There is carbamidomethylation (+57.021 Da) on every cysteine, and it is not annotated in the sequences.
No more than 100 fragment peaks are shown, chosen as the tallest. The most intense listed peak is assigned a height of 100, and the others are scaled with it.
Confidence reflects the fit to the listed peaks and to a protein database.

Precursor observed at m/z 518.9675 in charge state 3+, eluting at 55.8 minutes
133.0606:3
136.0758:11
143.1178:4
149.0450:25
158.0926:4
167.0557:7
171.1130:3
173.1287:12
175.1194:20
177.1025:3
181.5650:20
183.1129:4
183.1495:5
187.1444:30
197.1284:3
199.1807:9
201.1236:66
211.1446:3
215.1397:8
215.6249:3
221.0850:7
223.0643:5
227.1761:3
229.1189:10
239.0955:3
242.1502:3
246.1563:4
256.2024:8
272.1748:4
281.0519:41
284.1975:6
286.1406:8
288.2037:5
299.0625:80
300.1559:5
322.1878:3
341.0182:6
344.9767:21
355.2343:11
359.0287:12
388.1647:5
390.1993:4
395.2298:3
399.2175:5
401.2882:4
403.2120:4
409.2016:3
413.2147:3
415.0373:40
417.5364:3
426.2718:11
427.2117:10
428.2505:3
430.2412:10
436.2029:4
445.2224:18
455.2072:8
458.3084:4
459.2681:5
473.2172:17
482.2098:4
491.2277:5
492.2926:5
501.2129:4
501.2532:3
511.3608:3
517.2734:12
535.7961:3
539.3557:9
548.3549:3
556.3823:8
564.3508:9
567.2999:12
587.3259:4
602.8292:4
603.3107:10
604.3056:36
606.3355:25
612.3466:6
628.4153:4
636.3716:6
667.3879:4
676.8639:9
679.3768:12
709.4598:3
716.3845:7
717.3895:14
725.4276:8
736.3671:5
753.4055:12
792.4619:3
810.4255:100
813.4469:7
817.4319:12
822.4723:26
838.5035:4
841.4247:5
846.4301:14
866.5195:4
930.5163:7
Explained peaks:
y(1) +R 175.1194
y(4) +PGT 430.2412
y(4)++ 215.6249
y(5) +S 517.2734
y(6) +S 604.3056
y(7) +I 717.3895
y(8) +E 846.4301
b(2) +K(ac)I 284.1975
b(3) +A 355.2343
b(4) +A 426.2718
b(5) +L 539.3557
b(6) +K(ac) 709.4598
b(7) +E 838.5035
y(1)-NH3 158.0926
y(4)-NH3 413.2147
a(1) 143.1178
a(2) 256.2024
a(5) 511.3608
Putative IDs:
- K(ac)IAALK(ac)EISSPGTR (0.90)
Modified residues: acetylation on K1 and acetylation on K6
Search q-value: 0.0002
Protein match: Mitochondrial import protein 1 (MIM1, Q08176)
Protein's organism: Saccharomyces cerevisiae
Order not shown by the fragments: K1-I2, P11-T13

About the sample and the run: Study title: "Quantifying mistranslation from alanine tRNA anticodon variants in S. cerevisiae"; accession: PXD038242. Species: Saccharomyces cerevisiae. Sample details: material: cells; medium: medium lacking leucine and uracil. Proteins were cut into peptides with trypsin. Acquisition: HCD on Orbitrap Eclipse.